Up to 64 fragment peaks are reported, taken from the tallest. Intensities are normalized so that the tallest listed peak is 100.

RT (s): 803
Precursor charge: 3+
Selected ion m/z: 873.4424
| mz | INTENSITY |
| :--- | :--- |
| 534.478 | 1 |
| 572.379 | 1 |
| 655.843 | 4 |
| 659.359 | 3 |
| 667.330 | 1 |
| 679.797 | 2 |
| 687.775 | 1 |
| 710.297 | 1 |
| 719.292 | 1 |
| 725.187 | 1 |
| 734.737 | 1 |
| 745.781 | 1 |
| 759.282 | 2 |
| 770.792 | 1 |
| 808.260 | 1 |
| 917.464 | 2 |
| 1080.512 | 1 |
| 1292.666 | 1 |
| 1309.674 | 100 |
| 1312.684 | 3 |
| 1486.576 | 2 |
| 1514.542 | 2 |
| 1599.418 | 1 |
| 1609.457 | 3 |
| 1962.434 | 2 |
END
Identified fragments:
ion	m/z
b11	1309.67
Shortlist:
1. LLPQAEMFEHLSGKLQQFMENK	60%
2. other	40%
Precursor neutral mass: 2617.305 Da

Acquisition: Sample source (organism): Homo sapiens. Digestion of the proteins employed trypsin. Spectra were acquired on timsTOF Pro 2.